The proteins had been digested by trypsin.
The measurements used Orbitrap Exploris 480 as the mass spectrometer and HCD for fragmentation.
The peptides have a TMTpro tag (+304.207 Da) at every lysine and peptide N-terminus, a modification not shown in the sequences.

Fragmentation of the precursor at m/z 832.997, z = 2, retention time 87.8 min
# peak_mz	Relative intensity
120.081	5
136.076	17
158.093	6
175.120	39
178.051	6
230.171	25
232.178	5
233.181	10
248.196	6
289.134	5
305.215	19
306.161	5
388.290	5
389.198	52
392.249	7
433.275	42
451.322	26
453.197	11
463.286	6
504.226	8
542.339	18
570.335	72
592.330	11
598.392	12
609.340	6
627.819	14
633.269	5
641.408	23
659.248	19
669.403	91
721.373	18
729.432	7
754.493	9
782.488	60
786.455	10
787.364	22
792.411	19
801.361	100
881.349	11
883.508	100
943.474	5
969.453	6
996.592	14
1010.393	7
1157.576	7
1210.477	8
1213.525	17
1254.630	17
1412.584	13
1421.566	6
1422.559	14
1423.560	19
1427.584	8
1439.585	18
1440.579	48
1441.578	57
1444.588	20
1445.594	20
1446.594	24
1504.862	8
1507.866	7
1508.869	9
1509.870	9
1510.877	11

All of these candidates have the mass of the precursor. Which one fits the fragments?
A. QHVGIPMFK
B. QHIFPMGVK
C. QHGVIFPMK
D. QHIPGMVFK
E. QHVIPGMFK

Candidate E, QHVIPGMFK.

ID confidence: secure
Annotated peaks:
451.32 → y1
598.39 → y2
729.43 → y3
786.46 → y4
883.51 → y5
996.59 → y6
433.28 → b1
570.34 → b2
669.40 → b3
782.49 → b4
542.34 → a2
641.41 → a3
754.49 → a4
120.08 → imm. F
305.22 → intact tag